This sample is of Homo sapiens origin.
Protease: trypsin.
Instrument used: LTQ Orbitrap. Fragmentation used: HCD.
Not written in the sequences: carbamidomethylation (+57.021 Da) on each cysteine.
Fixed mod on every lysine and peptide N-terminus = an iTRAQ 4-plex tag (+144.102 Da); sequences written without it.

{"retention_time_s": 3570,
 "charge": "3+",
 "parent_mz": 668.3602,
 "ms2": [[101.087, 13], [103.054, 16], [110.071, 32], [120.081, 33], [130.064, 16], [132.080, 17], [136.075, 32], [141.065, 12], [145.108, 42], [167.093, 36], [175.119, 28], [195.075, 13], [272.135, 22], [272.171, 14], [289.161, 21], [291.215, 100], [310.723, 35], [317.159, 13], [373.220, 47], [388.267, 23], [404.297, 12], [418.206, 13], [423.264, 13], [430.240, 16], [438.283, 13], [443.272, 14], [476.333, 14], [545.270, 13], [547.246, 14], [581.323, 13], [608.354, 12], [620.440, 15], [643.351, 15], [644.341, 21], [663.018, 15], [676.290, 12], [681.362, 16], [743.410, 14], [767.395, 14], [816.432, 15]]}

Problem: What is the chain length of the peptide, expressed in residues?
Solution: 15 residues long.

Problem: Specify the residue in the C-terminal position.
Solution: Arginine, R.

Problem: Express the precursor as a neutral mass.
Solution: 2002.059 Da, the result of (m/z minus 1.00728) times 3.

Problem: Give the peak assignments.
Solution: 175.119 = y1+; 289.161 = y2+; 418.206 = y3+; 547.246 = y4+; 676.290 = y5+; 373.220 = b2+; 643.351 = b5+; 272.135 = y2-NH3+; 145.108 = cleaved tag

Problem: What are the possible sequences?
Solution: LDVGNAEVKLEEENR [99%]

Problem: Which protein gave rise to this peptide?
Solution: B-cell receptor-associated protein 31 (BCAP31, P51572), residues 168 to 182.

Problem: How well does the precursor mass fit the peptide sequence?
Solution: Theoretical m/z 668.3598; mass error +0.6 ppm.

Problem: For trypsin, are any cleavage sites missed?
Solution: Count: 1. Location: after K9.